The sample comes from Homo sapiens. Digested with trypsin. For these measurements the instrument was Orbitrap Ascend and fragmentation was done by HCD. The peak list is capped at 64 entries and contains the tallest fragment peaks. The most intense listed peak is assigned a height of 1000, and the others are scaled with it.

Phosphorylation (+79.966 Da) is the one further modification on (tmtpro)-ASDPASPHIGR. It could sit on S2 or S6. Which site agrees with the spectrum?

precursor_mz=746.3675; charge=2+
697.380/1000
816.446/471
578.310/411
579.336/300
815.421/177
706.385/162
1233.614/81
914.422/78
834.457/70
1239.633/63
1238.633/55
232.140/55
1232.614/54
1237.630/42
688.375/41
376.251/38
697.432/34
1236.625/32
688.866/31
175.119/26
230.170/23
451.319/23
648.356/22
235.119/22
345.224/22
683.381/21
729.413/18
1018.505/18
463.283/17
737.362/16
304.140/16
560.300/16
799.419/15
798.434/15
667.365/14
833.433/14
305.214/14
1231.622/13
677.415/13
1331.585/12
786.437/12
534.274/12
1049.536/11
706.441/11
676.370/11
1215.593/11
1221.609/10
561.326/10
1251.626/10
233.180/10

S6 is the modified position, so the peptide reads (tmtpro)-ASDPAS(ph)PHIGR. Putting the modification on S6 matches b2 at 463.283, b3 at 578.310 and y8 at 914.422; putting it on S2 does not.

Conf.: confident, 99%
Assignments: 175.119 = y1, 232.140 = y2, 345.224 = y3, 579.336 = y5, 914.422 = y8, 376.251 = b1, 463.283 = b2, 578.310 = b3, 648.356 = y6-98, 816.446 = y8-98, 1018.505 = y10-98, 560.300 = b3-18, 815.421 = b6-98, 1049.536 = b8-98, 697.380 = precursor-98^2+, 737.362 = precursor-18^2+, 235.119 = internal PH, 305.214 = intact tag